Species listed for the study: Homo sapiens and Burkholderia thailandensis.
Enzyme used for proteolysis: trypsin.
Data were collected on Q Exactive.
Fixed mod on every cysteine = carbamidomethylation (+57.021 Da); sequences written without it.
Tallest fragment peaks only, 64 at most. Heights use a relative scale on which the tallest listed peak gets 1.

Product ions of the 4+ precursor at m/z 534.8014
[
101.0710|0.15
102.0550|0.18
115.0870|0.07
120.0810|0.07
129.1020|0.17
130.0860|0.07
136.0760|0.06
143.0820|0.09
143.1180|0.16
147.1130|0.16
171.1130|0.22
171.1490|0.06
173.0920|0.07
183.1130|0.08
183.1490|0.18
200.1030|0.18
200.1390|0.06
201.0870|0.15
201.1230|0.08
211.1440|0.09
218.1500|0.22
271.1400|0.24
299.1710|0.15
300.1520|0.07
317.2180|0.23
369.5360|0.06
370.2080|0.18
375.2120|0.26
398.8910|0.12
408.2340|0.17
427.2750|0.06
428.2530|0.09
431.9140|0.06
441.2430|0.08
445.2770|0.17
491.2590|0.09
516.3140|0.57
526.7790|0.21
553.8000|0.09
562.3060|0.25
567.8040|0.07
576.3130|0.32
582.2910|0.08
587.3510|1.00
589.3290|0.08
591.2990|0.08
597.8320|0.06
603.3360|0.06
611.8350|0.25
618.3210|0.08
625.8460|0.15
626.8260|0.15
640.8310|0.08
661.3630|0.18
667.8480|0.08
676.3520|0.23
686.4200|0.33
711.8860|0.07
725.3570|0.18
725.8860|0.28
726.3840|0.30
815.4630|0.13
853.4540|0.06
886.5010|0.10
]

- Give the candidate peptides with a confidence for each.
  PLNREDKQAVVAEVAAQVAK
Probability correct: 0.99
Next best: -

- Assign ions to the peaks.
  101.0710  imm(Q)
102.0550  imm(E)
115.0870  AA-CO internal
129.1020  y1-H2O
130.0860  y1-NH3
143.0820  AA internal
143.1180  AV-CO internal
147.1130  y1
171.1130  AV internal
173.0920  AE-CO internal
183.1490  a2
200.1030  QA internal
200.1390  y2-H2O
201.0870  AE internal
201.1230  y2-NH3
211.1440  b2
218.1500  y2
271.1400  AAQ internal
299.1710  QAV internal
317.2180  y3
370.2080  VAAQ internal
408.2340  y8++
428.2530  y4-NH3
441.2430  b12+++
445.2770  y4
491.2590  b8++
516.3140  y5
526.7790  b9++
567.8040  b10-NH3++
576.3130  b10++
587.3510  y6
625.8460  b11++
661.3630  b12++
686.4200  y7
725.3570  b6
725.8860  b13++
726.3840  b13++ M+1
815.4630  y8
853.4540  b7
886.5010  y9

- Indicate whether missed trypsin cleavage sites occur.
  Missed cleavage count: 2; located after R4 and K7.

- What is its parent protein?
  Large ribosomal subunit protein uL10 (rplJ, Q2SU17, Burkholderia thailandensis), residues 2 to 21.